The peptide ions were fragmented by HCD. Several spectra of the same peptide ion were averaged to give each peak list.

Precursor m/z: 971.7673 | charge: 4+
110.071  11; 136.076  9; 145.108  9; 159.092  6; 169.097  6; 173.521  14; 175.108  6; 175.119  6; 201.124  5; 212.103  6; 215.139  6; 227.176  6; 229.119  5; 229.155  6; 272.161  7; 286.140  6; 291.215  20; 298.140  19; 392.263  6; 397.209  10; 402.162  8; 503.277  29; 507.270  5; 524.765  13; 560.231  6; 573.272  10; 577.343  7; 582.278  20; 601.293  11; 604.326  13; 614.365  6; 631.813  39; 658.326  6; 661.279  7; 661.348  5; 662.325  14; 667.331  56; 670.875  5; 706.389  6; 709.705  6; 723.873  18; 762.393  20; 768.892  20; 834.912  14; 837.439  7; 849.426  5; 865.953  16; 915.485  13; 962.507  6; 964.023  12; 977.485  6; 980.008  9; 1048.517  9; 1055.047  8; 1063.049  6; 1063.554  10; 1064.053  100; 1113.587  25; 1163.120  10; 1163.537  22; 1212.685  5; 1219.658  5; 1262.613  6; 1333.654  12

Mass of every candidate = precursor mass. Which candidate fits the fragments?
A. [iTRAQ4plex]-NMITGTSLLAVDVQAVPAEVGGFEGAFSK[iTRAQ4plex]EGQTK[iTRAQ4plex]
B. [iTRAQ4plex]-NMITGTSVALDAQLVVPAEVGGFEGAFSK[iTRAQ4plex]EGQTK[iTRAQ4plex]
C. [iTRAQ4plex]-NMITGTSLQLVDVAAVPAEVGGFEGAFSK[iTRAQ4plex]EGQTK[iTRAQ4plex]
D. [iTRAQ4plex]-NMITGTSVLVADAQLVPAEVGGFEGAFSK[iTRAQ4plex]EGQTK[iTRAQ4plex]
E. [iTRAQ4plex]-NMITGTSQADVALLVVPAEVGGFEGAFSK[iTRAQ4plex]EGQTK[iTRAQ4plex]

The peptide is [iTRAQ4plex]-NMITGTSQADVALLVVPAEVGGFEGAFSK[iTRAQ4plex]EGQTK[iTRAQ4plex] (E). In terms of matched b and y ions, the counts are 19 for A, 20 for B, 19 for C, 18 for D and 24 for E.

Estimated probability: 99%
Peaks accounted for: cleaved tag 145.108; internal PA 169.097; internal EV-CO 201.124; internal IT 215.139; internal LL 227.176; internal EV 229.119; internal ITG 272.161; internal ADV 286.140; y1+ 291.215; internal PAE 298.140; y2+ 392.263; internal VPAE 397.209; internal SQAD 402.162; b3+ 503.277; y4+ 577.343; b4+ 604.326; b5+ 661.348; y10++ 670.875; y5+ 706.389; y18+++ 709.705; b6+ 762.393; y13++ 837.439; b7+ 849.426; y14++ 865.953; y15++ 915.485; b8+ 977.485; y16++ 980.008; b9+ 1048.517; y18-H2O++ 1055.047; y18++ 1064.053; y19++ 1113.587; y20++ 1163.120; y8+ 1212.685; y21++ 1219.658; b11+ 1262.613; b12+ 1333.654